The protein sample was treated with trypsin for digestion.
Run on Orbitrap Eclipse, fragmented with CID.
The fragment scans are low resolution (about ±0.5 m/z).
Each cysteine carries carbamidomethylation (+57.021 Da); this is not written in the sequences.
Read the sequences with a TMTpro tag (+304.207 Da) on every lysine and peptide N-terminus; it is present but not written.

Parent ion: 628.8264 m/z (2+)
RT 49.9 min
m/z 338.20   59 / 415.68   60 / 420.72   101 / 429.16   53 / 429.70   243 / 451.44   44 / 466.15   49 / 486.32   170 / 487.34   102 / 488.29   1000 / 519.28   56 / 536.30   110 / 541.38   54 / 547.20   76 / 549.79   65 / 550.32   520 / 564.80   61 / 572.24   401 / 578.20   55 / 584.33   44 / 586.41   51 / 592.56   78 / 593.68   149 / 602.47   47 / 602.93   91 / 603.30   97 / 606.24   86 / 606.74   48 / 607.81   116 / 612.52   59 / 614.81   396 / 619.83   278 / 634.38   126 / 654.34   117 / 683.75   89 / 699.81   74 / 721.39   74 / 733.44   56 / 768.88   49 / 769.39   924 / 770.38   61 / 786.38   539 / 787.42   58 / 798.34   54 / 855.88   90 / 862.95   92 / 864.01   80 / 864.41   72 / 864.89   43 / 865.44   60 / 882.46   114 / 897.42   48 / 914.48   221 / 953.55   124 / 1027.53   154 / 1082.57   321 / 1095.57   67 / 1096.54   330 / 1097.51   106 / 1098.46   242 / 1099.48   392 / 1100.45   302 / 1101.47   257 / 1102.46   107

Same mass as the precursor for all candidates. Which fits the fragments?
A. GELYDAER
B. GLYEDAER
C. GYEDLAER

C, namely GYEDLAER.

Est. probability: 98%
Interpreted peaks:
* 488.29 = y4
* 603.30 = y5
* 619.83 = precursor-H2O 2+
* 654.34 = b3
* 769.39 = b4
* 770.38 = b4 isotope
* 864.41 = b5-H2O
* 882.46 = b5
* 953.55 = b6
* 1082.57 = b7